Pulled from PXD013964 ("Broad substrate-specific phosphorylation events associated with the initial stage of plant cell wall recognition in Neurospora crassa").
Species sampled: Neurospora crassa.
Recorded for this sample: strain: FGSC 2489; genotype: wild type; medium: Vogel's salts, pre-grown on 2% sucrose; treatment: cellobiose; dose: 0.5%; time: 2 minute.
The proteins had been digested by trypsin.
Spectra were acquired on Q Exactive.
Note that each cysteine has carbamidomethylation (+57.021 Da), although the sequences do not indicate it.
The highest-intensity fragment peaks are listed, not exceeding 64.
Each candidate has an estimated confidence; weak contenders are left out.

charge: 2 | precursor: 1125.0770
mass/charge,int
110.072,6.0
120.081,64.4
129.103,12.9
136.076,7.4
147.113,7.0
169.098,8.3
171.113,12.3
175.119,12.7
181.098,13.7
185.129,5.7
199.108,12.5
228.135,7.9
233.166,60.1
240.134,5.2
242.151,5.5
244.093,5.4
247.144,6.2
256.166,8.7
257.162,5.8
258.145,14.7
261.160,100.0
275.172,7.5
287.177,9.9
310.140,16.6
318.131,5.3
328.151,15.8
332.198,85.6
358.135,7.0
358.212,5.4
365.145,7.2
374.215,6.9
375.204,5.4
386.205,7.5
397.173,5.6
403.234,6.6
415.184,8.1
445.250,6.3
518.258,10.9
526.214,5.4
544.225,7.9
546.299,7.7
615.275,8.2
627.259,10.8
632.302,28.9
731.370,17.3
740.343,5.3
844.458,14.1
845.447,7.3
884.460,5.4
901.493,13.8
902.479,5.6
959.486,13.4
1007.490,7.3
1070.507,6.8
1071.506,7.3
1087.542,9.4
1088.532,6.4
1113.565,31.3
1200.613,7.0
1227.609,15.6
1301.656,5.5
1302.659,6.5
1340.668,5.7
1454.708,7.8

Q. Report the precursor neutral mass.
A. A neutral mass of 2248.139 Da follows from (m/z − 1.00728) × 2.

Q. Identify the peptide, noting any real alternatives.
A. VFSNYLANLNPDQNLTAAQR, probable, 90%

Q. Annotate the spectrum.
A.
175.119: y_1
374.215: y_3
445.250: y_4
546.299: y_5
901.493: y_8
1113.565: y_10
1227.609: y_11
247.144: b_2
884.460: y_8-NH3
358.135: internal DQN
365.145: internal SNY
120.081: imm(F)
136.076: imm(Y)